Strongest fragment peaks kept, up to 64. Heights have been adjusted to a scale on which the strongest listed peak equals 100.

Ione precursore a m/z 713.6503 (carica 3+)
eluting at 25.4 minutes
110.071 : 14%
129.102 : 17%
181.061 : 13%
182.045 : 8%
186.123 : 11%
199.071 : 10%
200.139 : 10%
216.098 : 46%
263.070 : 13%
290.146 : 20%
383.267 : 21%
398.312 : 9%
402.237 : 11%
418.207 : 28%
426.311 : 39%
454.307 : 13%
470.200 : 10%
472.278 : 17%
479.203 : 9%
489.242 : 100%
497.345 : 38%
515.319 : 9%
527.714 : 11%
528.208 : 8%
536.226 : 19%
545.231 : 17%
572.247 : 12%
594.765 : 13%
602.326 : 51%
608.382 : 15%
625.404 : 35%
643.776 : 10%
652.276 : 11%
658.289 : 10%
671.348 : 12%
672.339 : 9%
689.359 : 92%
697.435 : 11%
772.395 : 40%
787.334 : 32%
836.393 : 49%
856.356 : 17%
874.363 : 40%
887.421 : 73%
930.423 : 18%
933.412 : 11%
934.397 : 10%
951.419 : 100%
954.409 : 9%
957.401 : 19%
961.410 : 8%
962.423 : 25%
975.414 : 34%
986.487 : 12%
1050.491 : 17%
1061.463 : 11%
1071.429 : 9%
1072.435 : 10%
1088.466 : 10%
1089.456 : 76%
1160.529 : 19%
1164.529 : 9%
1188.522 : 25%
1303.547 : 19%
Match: SQGNRDESTNVDM(+15.99)SLAQRD - near certain
Elemental formula: C81H135N29O37S; Calculated monoisotopic mass: 2137.9294 Da; Mass error: -0.2 ppm; Share of listed intensity explained: 74%; Cleavages seen: 13 of 18; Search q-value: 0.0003; Taxon: Homo sapiens; Neutral mass: 2137.929 Da
Ion assignments: 951.419 (y_8); 489.242 (y_4); 689.359 (y_6); 1089.456 (b_10); 887.421 (y_8-CH4SO); 602.326 (y_5); 836.393 (y_7); 216.098 (b_2); 772.395 (y_7-CH4SO); 874.363 (b_8); 975.414 (b_9); 787.334 (b_7); 418.207 (y_3); 962.423 (y_17++); 1188.522 (b_11); 290.146 (y_2); 957.401 (b_9-H2O); 1160.529 (a_11); 536.226 (b_10-H2O++); 1303.547 (b_12); 930.423 (y_17-CH4SO++); 1050.491 (y_9); 856.356 (b_8-H2O); 545.231 (b_10++); 594.765 (b_11++); 263.070 (DM(+15.99) internal); 986.487 (y_9-CH4SO); 671.348 (y_6-H2O); 652.276 (b_12++); 933.412 (y_8-H2O); 1061.463 (a_10); 658.289 (b_6); 1072.435 (b_10-NH3); 199.071 (b_2-NH3); 934.397 (y_8-NH3); 479.203 (b_9-H2O++); 1164.529 (y_10)

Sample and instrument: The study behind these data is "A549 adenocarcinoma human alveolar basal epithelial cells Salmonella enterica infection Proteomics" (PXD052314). Organisms in this study: Escherichia coli and Homo sapiens. Conditions of this sample: strain: A549; material: cells. No digest: the peptides were measured without adding a protease. Setup: Orbitrap Exploris 480, HCD.